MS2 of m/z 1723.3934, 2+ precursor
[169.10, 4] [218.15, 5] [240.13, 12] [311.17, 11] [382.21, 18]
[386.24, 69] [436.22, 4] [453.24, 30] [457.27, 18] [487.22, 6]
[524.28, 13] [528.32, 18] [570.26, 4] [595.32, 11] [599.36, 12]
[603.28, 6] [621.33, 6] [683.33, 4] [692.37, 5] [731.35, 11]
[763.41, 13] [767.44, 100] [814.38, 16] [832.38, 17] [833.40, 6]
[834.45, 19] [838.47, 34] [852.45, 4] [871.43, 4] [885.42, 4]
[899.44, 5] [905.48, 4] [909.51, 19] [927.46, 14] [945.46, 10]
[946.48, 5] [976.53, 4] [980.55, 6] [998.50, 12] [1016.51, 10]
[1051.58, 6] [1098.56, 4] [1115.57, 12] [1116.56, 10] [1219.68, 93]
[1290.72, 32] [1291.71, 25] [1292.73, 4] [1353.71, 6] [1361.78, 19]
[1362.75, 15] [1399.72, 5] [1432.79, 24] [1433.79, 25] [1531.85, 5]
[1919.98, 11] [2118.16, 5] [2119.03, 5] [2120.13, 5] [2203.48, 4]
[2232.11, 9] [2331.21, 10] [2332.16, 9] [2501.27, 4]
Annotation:
y2 +AK 218.15
y4 +PA 386.24
y5 +A 457.27
y6 +A 528.32
y7 +A 599.36
y9 +PA 767.44
y10 +A 838.47
y11 +A 909.51
y12 +A 980.55
y13 +A 1051.58
y15 +PA 1219.68
y16 +A 1290.72
y17 +A 1361.78
y18 +A 1432.79
y19 +V 1531.85
y25 2232.11
y25(2+) 1116.56
y26 +V 2331.21
y28 +AV 2501.27
b6 603.28
b7 +Q 731.35
b8 +T 832.38
b9 +I 945.46
b10 +A 1016.51
b11 +V 1115.57
b14 +VNA 1399.72
b8-18 814.38
b9-18 927.46
b10-18 998.50
b11-17 1098.56
internal AP 169.10
internal AAP 240.13
internal AAAP 311.17
internal PAAAA 382.21
internal PAAAAA 453.24
y18 M+1 1433.79
Match: MITGAEQTIAVVNAQEEEVAAAPAAAAAPAAAAPAAK, very strong
Mods: none; Elemental formula: C148H245N41O51S; Precursor error: +4.7 ppm; Matched intensity: 77%; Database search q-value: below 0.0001; From protein: Large ribosomal subunit protein bL25 (rplY, Q6MJR4); Location: 170-206; Precursor neutral mass: 3444.772 Da

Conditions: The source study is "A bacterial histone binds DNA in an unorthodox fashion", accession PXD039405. The sample: organism: Bdellovibrio bacteriovorus; material: cells; extract: whole cell extract; method: Q Exactive, HCD, 120 min gradient. For digestion, trypsin was used. The technique used to fragment the peptides was HCD.